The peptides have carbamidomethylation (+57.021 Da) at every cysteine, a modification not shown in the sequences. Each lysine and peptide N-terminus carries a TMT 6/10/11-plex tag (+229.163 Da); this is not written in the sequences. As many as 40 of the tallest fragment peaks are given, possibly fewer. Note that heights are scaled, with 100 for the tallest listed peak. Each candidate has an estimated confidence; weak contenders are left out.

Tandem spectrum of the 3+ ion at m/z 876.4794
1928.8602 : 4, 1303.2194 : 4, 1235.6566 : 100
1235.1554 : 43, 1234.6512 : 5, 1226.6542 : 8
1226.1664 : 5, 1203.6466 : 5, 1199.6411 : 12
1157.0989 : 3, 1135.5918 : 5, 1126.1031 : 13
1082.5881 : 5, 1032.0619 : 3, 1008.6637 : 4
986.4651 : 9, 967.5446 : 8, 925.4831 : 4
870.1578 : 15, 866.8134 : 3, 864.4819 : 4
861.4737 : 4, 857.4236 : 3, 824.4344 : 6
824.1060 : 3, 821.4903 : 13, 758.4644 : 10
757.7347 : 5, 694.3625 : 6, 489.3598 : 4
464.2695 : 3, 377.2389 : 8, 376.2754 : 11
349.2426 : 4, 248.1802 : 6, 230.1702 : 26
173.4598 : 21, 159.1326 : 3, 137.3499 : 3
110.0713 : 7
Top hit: FSTEYELQQLEQFKK and a sodium ion in place of a proton (+21.982 Da), position not fixed by the fragments (prob. 90%)
Protein: Aminopeptidase N (ANPEP, P15144); Position in protein: 909-923; Observed mass: 2626.416 Da
Peak annotations:
230.17 tag ion
349.24 a(1)
376.28 y(1)
377.24 b(1)
464.27 b(2)
694.36 b(4)
821.49 y(9)(2+)
857.42 b(5)
967.54 y(11)(2+)
986.47 b(6)
1008.66 y(4)
1032.06 y(12)(2+)
1082.59 y(13)(2+)
1126.10 y(14)(2+)

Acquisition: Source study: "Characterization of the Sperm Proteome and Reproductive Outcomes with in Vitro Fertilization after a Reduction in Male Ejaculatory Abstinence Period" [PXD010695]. Sample source (organism): Homo sapiens. Enzyme: trypsin. The mass spectrometer used was Orbitrap Fusion, with HCD as the fragmentation method.